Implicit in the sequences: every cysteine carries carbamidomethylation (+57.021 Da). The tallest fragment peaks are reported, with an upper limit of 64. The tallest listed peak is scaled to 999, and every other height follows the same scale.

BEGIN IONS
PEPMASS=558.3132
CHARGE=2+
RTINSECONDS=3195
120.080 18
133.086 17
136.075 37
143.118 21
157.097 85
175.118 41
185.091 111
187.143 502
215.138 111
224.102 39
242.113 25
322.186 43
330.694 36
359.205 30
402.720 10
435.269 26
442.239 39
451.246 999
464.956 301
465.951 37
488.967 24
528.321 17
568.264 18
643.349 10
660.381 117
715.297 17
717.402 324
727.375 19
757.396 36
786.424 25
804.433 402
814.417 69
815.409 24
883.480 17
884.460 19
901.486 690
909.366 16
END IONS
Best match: TLPSGPQLFR
Match probability: 99%
Mods: none | Theoretical neutral mass: 1114.6135 Da | Mass error: -1.5 ppm | Intensity explained: 85% | Cleavages seen: 7 of 9 | Protein: Glucocorticoid modulatory element-binding protein 1 (GMEB1, Q9Y692) | Species: Homo sapiens | Order not shown by the fragments: T1-L2, P6-Q7
Fragment assignments: y1 = 175.118; y2 = 322.186; y3 = 435.269; y5 = 660.381; y5²⁺ = 330.694; y6 = 717.402; y6²⁺ = 359.205; y7 = 804.433; y7²⁺ = 402.720; y8 = 901.486; y8²⁺ = 451.246; b2 = 215.138; y5-NH3 = 643.349; y7-H2O = 786.424; y8-H2O = 883.480; y8-NH3 = 884.460; y8-H2O²⁺ = 442.239; a2 = 187.143; internal PS-CO = 157.097; internal PS = 185.091; internal PSG-H2O = 224.102; internal PSG = 242.113; F immonium = 120.080

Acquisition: Organism of origin: Homo sapiens. The method of fragmentation was HCD.